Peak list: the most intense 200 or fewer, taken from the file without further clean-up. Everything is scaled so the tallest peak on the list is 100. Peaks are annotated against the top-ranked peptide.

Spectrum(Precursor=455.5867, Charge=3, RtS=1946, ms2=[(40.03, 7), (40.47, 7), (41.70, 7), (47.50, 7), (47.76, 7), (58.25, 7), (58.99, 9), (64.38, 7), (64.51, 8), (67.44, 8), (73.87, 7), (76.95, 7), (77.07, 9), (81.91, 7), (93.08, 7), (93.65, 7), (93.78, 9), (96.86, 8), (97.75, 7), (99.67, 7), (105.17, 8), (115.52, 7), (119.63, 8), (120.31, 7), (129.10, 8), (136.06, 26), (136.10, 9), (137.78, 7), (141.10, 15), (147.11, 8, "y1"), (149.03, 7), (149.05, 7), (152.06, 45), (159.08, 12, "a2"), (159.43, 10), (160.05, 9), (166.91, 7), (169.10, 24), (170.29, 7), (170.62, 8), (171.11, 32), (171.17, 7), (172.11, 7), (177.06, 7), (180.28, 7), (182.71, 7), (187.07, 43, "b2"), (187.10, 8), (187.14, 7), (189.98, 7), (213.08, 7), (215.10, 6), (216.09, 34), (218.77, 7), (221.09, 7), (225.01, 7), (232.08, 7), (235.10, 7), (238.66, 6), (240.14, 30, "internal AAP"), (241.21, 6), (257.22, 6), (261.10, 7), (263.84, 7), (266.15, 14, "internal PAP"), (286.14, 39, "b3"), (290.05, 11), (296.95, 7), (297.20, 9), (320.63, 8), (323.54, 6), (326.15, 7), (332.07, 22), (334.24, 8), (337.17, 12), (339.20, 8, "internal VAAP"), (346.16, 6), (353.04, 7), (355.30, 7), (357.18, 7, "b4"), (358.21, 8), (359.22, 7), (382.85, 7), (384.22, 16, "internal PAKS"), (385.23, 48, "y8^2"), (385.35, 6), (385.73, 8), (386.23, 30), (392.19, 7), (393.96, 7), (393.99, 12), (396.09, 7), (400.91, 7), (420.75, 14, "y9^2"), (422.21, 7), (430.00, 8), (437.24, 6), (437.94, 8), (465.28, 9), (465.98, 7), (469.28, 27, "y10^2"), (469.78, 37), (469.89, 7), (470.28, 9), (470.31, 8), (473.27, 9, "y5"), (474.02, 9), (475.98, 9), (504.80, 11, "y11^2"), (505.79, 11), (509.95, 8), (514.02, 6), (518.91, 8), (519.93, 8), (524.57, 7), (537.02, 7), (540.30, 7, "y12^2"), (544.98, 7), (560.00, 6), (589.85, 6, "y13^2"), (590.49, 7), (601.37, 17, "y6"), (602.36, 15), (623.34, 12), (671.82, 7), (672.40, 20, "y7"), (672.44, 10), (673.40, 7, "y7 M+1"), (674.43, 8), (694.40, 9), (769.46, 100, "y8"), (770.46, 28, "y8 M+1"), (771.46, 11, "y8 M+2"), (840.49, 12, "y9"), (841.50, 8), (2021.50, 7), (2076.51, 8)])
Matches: {"ADVAAPAPAKSPAAK": "99%"}
Elemental formula: C60H101N17O19
Monoisotopic mass: 1363.7460 Da
Error: -5.6 ppm
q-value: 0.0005
Precursor neutral mass: 1363.738 Da
Order not fixed by the main ion series: A1-D2, S11-A14

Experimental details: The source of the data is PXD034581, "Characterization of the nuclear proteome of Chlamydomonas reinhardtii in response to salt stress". This sample is of Chlamydomonas reinhardtii origin. The study examines how the green alga Chlamydomonas reinhardtii adapts to moderate salt stress, which raises neutral lipid content without slowing growth. Exponential-phase cultures were given 0.1 M NaCl or plain TAP medium for 24 hours, and the nuclear proteome was compared in three biological replicates per condition. Conditions of this sample: strain: CC-503 cw92 mt+; material: cells; extract: nuclear proteins; medium: TAP medium; time: 24 h. The proteins had been digested by trypsin. Instrument for these spectra: maXis.